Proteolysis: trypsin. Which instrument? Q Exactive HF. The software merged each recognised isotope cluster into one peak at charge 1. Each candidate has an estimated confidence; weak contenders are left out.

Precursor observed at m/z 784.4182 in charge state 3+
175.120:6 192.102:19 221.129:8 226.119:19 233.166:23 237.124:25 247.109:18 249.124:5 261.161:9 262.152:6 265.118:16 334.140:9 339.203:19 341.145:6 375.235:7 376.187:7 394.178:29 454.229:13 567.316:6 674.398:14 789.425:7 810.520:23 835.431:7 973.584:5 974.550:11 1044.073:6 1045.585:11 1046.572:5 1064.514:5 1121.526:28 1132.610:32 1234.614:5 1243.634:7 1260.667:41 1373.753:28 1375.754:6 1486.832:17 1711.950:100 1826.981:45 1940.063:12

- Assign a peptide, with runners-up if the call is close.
  * YTFIDPQIIQSAK[+57.0215]DWLISR	90%

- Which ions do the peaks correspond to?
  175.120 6 y1
192.102 19 n/a
221.129 8 int. TF-CO
226.119 19 int. PQ
233.166 23 int. FI-CO
237.124 25 a2
247.109 18 b2-H2O
249.124 5 int. TF
261.161 9 int. FI
262.152 6 y2
265.118 16 b2
334.140 9 n/a
339.203 19 int. PQI
341.145 6 int. DPQ
375.235 7 y3
376.187 7 int. FID
394.178 29 b3-H2O
454.229 13 int. IDPQ
567.316 6 n/a
674.398 14 y5
789.425 7 y6
810.520 23 n/a
835.431 7 n/a
973.584 5 n/a
974.550 11 y7
1044.073 6 y17++
1045.585 11 y8
1046.572 5 n/a
1064.514 5 n/a
1121.526 28 n/a
1132.610 32 y9
1234.614 5 n/a
1243.634 7 y10-NH3
1260.667 41 y10
1373.753 28 y11
1375.754 6 n/a
1486.832 17 y12
1711.950 100 y14
1826.981 45 y15
1940.063 12 y16

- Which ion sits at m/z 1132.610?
  It is y9 at m/z 1132.610: the last 9 residues (SAKDWLISR), charge 1+.

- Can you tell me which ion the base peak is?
  Identity of m/z 1711.950: y14 - the last 14 residues (PQIIQSAKDWLISR), charge 1+.

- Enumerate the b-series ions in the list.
  b2.

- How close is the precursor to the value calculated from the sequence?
  Compared with the calculated m/z (784.4180), the error amounts to +0.3 ppm.